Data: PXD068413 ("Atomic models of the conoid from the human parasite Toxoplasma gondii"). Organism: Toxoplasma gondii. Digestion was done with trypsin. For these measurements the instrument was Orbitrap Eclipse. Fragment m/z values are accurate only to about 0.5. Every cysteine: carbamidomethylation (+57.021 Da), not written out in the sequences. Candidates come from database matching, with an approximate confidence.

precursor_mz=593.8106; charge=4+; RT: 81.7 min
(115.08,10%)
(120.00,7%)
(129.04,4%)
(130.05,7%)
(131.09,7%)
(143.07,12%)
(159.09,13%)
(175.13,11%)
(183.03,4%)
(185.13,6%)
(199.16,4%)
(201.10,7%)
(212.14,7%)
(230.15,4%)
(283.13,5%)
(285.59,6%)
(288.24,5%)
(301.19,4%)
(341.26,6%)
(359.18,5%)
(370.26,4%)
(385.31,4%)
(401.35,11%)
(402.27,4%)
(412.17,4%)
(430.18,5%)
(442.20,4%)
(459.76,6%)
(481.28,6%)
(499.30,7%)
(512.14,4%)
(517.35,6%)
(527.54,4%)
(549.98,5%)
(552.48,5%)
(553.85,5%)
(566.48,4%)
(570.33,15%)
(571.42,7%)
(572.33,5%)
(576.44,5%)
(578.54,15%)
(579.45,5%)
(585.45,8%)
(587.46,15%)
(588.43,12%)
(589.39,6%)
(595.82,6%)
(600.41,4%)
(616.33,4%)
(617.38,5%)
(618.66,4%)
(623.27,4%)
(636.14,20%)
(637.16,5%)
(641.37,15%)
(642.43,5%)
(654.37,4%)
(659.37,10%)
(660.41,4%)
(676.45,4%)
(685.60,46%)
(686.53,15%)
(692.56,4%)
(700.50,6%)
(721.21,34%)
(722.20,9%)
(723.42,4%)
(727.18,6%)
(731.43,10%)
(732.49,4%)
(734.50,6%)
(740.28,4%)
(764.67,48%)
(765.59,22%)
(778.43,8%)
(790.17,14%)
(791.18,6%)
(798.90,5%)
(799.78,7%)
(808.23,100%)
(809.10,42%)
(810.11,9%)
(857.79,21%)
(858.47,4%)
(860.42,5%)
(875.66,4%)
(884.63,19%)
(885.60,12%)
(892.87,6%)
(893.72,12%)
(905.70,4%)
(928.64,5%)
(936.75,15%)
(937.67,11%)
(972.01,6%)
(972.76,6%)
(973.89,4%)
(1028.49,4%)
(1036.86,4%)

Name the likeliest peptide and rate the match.
AASAEASAVSSAVDRDPSLWLLR
Est. probability: 99%

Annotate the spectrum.
808.23 = y14++, 764.67 = y13++, 685.60 = y11++, 721.21 = y12++, 857.79 = y15++, 636.14 = y10++, 884.63 = y7, 587.46 = y4, 936.75 = y17++, 578.54 = y9++, 641.37 = b8-H2O, 570.33 = b7-H2O, 159.09 = immonium W, 885.60 = y7 isotope, 143.07 = b2, 893.72 = b19++, 401.35 = y3, 175.13 = y1, 115.08 = a2, 659.37 = b8, 571.42 = b7-H2O isotope, 212.14 = b3-H2O, 700.50 = y5, 430.18 = b5, 288.24 = y2, 642.43 = b8-H2O isotope, 660.41 = b8 isotope, 230.15 = b3, 301.19 = b4

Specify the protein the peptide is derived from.
G protein gamma domain-containing protein (TGME49_252880, S8FDT0), residues 476 to 498.

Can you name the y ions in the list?
y1, y2, y3, y4, y5, y7, y9, y10, y11, y12, y13, y14, y15 and y17.

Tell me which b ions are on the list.
b2, b3, b4, b5, b8 and b19.

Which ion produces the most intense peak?
The annotation at m/z 808.23 is y14++, which stands for the last 14 residues (SSAVDRDPSLWLLR), charge 2+.